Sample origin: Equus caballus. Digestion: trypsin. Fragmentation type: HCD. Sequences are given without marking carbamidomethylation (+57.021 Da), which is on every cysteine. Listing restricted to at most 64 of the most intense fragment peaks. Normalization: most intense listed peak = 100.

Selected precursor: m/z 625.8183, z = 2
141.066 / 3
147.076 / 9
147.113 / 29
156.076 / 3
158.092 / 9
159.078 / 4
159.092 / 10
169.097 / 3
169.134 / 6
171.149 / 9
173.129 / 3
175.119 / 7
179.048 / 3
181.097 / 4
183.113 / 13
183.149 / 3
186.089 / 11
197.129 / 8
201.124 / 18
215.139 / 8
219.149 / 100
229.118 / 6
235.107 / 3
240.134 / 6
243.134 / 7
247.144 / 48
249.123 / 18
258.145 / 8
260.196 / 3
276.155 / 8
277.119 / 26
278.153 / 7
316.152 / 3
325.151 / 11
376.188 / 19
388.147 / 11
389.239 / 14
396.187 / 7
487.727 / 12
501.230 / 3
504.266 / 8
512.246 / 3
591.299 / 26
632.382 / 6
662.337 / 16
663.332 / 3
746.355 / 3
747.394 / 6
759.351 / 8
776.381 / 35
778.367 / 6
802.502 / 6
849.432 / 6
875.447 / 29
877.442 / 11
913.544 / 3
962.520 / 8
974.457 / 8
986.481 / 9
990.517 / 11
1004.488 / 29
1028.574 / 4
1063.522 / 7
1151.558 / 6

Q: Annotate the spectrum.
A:
147.113: y(1)
276.155: y(2)
389.239: y(3)
504.266: y(4)
591.299: y(5)
662.337: y(6)
776.381: y(7)
875.447: y(8)
1004.488: y(9)
1151.558: y(10)
247.144: b(2)
376.188: b(3)
258.145: y(2)-H2O
759.351: y(7)-NH3
986.481: y(9)-H2O
219.149: a(2)
141.066: int(AS-H2O)
158.092: int(NA-CO)
159.078: int(AS)
186.089: int(NA)
201.124: int(EV-CO)
215.139: int(LE-CO)
229.118: int(EV)
243.134: int(LE)
249.123: int(FE-CO)
277.119: int(FE)
316.152: int(SDL)
388.147: int(NASD)

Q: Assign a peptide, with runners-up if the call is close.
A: VFEVNASDLEK (prob. 0.99)

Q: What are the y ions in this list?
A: y1, y2, y3, y4, y5, y6, y7, y8, y9 and y10.

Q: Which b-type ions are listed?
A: b2 and b3.

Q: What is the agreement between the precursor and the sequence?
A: Theoretical m/z 625.8168; mass error +2.4 ppm.

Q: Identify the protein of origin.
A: Leucine--tRNA ligase, cytoplasmic (LARS1, A0A9L0TVJ4), residues 45 to 55.